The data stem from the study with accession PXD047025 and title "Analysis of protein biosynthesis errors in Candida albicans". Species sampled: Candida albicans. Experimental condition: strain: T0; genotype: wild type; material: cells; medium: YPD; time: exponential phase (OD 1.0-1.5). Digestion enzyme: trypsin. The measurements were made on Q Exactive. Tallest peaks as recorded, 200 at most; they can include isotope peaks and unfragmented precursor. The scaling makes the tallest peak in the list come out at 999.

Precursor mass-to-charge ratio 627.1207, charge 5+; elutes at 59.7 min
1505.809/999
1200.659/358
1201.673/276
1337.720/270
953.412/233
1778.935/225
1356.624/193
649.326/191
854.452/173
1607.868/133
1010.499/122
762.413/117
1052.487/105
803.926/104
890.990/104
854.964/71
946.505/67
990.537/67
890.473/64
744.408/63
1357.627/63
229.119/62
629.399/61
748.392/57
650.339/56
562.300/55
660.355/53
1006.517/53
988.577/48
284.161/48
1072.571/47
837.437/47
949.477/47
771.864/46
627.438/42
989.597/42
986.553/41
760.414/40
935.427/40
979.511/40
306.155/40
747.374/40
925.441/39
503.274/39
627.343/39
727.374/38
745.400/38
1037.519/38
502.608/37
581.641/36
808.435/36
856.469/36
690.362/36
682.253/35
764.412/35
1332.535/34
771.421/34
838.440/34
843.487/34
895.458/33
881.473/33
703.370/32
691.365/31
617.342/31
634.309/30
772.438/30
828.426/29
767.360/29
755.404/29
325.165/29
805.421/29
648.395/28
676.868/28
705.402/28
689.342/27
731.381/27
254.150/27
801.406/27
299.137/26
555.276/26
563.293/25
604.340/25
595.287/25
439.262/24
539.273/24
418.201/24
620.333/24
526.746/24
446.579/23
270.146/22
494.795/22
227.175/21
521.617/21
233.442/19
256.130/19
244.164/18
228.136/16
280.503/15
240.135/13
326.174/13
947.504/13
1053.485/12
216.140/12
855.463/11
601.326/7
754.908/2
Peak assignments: 562.30 (y5) | 649.33 (y6) | 325.17 (y6^2+) | 762.41 (y7) | 988.58 (y9) | 494.80 (y9^2+) | 1200.66 (y11) | 1337.72 (y12) | 446.58 (y12^3+) | 1505.81 (y14) | 502.61 (y14^3+) | 803.93 (y15^2+) | 854.45 (y16^2+) | 1778.94 (y17) | 946.51 (y18^2+) | 660.36 (y19^3+) | 595.29 (b6) | 953.41 (b9) | 1052.49 (b10) | 526.75 (b10^2+) | 828.43 (b24^3+) | 744.41 (y7-18) | 881.47 (y17-17^2+) | 254.15 (b3-18) | 244.16 (a3) | 227.18 (internal-LL) | 229.12 (internal-DL) | 270.15 (internal-TPA) | 306.16 (internal-PAH) | 326.17 (internal-PDL) | 1053.49 (b10 M+1)
Putative peptide: GTLEGHN[Deamidated]GWVTSLATTPAHPDLLLSGSRDK - very likely
Modified residues: deamidation on N7
Molecular formula: C136H215N39O46
Monoisotopic mass: 3130.5683 Da
Mass error: -0.4 ppm
Matched intensity: 52%
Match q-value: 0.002
Protein match: Small ribosomal subunit protein RACK1 (ASC1, P83774)
Observed mass: 3130.567 Da
Residues whose order the peaks leave open: G1-H6, N7-W9, P17-A18, P20-D21, G26-K30